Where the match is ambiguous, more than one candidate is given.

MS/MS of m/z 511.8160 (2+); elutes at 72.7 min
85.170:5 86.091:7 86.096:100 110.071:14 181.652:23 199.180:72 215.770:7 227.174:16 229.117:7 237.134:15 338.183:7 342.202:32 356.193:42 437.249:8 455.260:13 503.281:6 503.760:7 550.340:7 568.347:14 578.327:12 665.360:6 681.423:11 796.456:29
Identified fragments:
356.193	y3 +HSL
455.260	y4 +V
568.347	y5 +I
681.423	y6 +L
796.456	y7 +D
227.174	b2 +LL
342.202	b3 +D
338.183	y3-H2O
437.249	y4-H2O
550.340	y5-H2O
199.180	a2
229.117	int. LD
237.134	int. VH
86.096	imm L/I
110.071	imm H
Top hit: LLDLIVHSL, probability 0.99
Elemental formula: C48H83N11O13
Explained intensity: 84%
Backbone bonds with an ion: 5 of 8
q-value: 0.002
Specificity: one end was not made by the enzyme

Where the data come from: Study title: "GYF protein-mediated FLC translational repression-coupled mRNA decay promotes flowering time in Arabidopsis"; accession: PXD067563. Biological source: Arabidopsis thaliana. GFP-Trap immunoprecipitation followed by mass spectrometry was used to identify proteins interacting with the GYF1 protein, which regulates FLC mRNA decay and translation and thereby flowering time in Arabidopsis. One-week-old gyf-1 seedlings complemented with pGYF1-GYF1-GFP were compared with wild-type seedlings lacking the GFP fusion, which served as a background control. The sample: material: seedlings; time: 1 week old; genotype: gyf-1 complemented with pGYF1-GYF1-GFP; treatment: GFP-Trap pull-down; extract: GFP-Trap immunoprecipitate, on-bead digest. Peptides were generated by digestion with trypsin. Setup: Orbitrap Eclipse, HCD.